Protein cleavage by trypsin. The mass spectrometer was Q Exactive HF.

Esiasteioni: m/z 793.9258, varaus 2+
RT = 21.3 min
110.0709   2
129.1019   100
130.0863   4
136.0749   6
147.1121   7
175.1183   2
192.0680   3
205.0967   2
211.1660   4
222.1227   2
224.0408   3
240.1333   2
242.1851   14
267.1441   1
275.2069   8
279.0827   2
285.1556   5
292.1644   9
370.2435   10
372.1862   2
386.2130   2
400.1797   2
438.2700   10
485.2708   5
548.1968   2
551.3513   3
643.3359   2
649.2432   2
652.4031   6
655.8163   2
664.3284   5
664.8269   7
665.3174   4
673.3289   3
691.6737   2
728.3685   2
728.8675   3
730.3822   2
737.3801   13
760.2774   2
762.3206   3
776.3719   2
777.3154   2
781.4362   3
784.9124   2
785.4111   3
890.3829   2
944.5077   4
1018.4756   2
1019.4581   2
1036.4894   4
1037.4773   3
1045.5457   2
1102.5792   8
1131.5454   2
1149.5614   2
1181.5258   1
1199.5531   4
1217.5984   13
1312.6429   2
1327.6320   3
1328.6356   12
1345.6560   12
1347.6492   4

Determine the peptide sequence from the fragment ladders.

Precursor record: m/z 793.9258 | charge 2+ | neutral mass 1585.837 Da.

y series, reading in from the C-terminus, initial value water plus a proton (19.018):
y1 147.1121: +128.0943 = K
y2 275.2069: +128.0948 = K
y3 438.2700: +163.0631 = Y
y4 551.3513: +113.0813 = L/I
y5 652.4031: +101.0518 = T
y6 781.4362: +129.0331 = E
y7 944.5077: +163.0715 = Y
y8 1045.5457: +101.0380 = T
y9 1102.5792: +57.0335 = G
y10 1217.5984: +115.0192 = D
y11 1345.6560: +128.0576 = Q
What is left from the last y ion to MH+: 241.19 = a gap that fits K + L/I (order open)

b series, read from the N-terminus, beginning at a proton (1.007):
b2 242.1851: +241.1778 = a gap that fits K + L/I (order open)
b3 370.2435: +128.0584 = Q
b4 485.2708: +115.0273 = D
b6 643.3359: +158.0651 = a gap that fits A + S, or G + T (order open)
b(n) 1036.4894: +393.1535 = a stretch that the mass alone does not identify
b(n) 1149.5614: +113.0720 = L/I
b(n) 1312.6429: +163.0815 = Y
(MH+ - H2O) less the final b ion: 256.19 = a gap consistent with K + K

So far the sequence reads [241.1778 Da]QDGTYETLYKK, with masses in place of the unread parts. L stands for leucine or isoleucine, which have the same mass.

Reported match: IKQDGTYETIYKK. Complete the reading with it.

- IK: calculated 241.179, observed 241.1778
Total: 1585.835 Da calculated, 1585.837 Da from the precursor.

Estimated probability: 0.99
Peak labels:
129.10,y1-H2O+
130.09,y1-NH3+
136.07,Imm-Y
147.11,y1+
242.19,b2+
275.21,y2+
292.16,internal YK
370.24,b3+
372.19,internal KQD
438.27,y3+
485.27,b4+
551.35,y4+
643.34,b6+
652.40,y5+
664.33,y11-H2O++
664.83,y11-NH3++
673.33,y11++
728.37,y12-H2O++
728.87,y12-NH3++
737.38,y12++
781.44,y6+
784.91,prec-H2O++
785.41,prec-NH3++
944.51,y7+
1018.48,b9-H2O+
1019.46,b9-NH3+
1036.49,b9+
1045.55,y8+
1102.58,y9+
1149.56,b10+
1217.60,y10+
1312.64,b11+
1327.63,y11-H2O+
1328.64,y11-NH3+
1345.66,y11+